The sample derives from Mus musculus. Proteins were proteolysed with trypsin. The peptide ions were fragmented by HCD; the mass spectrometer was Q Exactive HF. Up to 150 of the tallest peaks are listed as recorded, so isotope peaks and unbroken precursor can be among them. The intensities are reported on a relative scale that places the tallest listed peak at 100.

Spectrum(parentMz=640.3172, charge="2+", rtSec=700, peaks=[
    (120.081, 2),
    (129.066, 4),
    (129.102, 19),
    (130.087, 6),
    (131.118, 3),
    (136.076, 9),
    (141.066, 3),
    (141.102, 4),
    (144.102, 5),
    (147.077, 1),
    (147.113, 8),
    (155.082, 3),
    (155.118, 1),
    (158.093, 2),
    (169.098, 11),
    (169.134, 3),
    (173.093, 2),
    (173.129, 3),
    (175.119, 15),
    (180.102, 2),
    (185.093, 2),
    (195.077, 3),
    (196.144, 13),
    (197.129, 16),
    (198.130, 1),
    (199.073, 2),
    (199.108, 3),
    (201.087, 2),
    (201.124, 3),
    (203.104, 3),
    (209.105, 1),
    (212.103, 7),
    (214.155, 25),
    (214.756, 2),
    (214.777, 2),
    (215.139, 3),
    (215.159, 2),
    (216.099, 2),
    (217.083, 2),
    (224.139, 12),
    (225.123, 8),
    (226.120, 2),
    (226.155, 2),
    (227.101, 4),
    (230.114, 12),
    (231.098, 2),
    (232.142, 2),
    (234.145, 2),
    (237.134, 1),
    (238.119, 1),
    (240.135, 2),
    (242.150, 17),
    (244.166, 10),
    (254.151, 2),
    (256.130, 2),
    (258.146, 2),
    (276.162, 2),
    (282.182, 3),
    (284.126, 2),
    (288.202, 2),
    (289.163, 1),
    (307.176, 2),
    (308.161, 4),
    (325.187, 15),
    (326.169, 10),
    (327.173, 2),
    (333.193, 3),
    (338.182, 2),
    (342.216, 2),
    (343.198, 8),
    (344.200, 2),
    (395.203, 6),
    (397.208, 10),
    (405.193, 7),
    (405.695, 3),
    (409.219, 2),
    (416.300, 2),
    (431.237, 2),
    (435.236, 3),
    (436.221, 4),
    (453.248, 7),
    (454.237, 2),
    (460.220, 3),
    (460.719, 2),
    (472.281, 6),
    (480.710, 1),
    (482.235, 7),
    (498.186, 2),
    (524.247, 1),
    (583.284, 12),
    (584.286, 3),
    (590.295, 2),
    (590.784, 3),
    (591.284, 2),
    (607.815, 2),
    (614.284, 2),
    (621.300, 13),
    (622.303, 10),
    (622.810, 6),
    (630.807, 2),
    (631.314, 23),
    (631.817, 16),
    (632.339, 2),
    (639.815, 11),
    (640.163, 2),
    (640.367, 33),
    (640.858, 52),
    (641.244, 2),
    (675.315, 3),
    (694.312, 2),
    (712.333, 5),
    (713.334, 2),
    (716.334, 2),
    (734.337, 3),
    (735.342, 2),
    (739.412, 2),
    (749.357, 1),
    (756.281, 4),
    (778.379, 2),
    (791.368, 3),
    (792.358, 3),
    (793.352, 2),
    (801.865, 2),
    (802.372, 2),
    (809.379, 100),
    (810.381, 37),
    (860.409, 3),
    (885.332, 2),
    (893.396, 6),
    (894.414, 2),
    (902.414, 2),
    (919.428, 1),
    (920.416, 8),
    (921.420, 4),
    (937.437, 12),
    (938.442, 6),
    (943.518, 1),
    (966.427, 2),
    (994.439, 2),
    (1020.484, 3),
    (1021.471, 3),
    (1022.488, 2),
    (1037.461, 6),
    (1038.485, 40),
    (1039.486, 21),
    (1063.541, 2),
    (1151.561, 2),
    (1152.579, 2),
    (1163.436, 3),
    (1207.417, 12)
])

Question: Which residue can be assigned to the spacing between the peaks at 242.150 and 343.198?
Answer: Gap of 101.048 observed, consistent with residue mass 101.048 for threonine (T).

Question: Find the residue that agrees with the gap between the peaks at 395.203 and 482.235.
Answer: Difference 87.032, in line with serine (S) (residue mass 87.032).

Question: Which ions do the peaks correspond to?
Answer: 175.119 [y1 +R] | 232.142 [y2 +G] | 395.203 [y3 +Y] | 482.235 [y4 +S] | 583.284 [y5 +T] | 809.379 [y7 +PE] | 405.193 [y7 2+] | 937.437 [y8 +Q] | 1038.485 [y9 +T] | 1151.561 [y10 +L] | 242.150 [b2 +QL] | 343.198 [b3 +T] | 158.093 [y1-NH3] | 694.312 [y6-H2O] | 791.368 [y7-H2O] | 792.358 [y7-NH3] | 919.428 [y8-H2O] | 920.416 [y8-NH3] | 460.220 [y8-H2O 2+] | 224.139 [b2-H2O] | 225.123 [b2-NH3] | 325.187 [b3-H2O] | 326.169 [b3-NH3] | 453.248 [b4-H2O] | 214.155 [a2] | 631.314 [prec-H2O 2+] | 197.129 [internal LT-H2O] | 199.108 [internal PE-CO] | 203.104 [internal ET-CO] | 212.103 [internal TQ-H2O] | 215.139 [internal LT] | 226.120 [internal QP] | 227.101 [internal PE] | 230.114 [internal TQ] | 231.098 [internal ET] | 136.076 [Imm-Y] | 198.130 [internal LT-H2O isotope] | 327.173 [b3-NH3 isotope] | 344.200 [b3 isotope] | 405.695 [y7 2+ isotope] | 460.719 [y8-H2O 2+ isotope] | 584.286 [y5 isotope] | 631.817 [prec-H2O 2+ isotope] | 810.381 [y7 isotope] | 921.420 [y8-NH3 isotope] | 938.442 [y8 isotope] | 1039.486 [y9 isotope]

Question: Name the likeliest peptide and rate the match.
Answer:
1. QLTQPETSYGR (prob. 99%)

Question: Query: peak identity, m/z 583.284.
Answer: For m/z 583.284, the assignment is y5: the last 5 residues (TSYGR), charge 1+.

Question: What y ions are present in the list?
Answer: y1, y2, y3, y4, y5, y7, y8, y9 and y10.

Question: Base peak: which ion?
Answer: The m/z 809.379 peak is y7, meaning the last 7 residues (PETSYGR), charge 1+.